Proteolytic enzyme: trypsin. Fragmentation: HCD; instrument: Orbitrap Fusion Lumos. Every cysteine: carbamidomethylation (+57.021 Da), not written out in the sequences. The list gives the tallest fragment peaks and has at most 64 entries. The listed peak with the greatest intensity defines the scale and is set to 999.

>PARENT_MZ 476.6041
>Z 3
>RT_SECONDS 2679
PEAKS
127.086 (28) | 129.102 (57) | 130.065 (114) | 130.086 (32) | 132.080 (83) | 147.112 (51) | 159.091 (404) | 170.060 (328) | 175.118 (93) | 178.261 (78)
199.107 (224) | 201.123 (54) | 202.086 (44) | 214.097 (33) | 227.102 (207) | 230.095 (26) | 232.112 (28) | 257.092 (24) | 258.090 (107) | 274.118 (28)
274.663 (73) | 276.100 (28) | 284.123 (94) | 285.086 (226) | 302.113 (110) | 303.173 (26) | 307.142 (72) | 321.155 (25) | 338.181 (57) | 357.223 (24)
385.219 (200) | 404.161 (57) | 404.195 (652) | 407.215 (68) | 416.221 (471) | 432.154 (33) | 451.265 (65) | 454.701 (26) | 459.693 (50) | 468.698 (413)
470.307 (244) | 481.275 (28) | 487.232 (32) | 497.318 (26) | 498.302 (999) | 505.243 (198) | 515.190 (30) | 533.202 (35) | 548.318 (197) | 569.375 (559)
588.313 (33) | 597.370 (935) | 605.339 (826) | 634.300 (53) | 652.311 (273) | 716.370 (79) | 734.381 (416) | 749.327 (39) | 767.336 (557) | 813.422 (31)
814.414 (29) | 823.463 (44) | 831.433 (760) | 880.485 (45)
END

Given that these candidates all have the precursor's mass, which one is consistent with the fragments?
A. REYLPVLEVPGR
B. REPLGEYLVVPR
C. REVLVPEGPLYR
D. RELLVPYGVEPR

Answer: C
Matched b and y ions: 1 for A, 2 for B, 15 for C and 1 for D.

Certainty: very strong, 99%
Assignments:
| m/z | ion |
|---|---|
| 175.118 | y1 |
| 199.107 | internal-PE-CO |
| 227.102 | internal-PE |
| 274.663 | y4^2 |
| 284.123 | internal-PEG |
| 303.173 | y5^2 |
| 321.155 | y2-NH3 |
| 338.181 | y2 |
| 357.223 | a3 |
| 385.219 | b3 |
| 407.215 | y7-H2O^2 |
| 416.221 | y7^2 |
| 451.265 | y3 |
| 470.307 | a4 |
| 481.275 | b4-NH3 |
| 498.302 | b4 |
| 548.318 | y4 |
| 569.375 | a5 |
| 588.313 | y5-NH3 |
| 597.370 | b5 |
| 605.339 | y5 |
| 716.370 | y6-H2O |
| 734.381 | y6 |
| 813.422 | y7-H2O |
| 814.414 | y7-NH3 |
| 823.463 | b7 |
| 831.433 | y7 |
| 880.485 | b8 |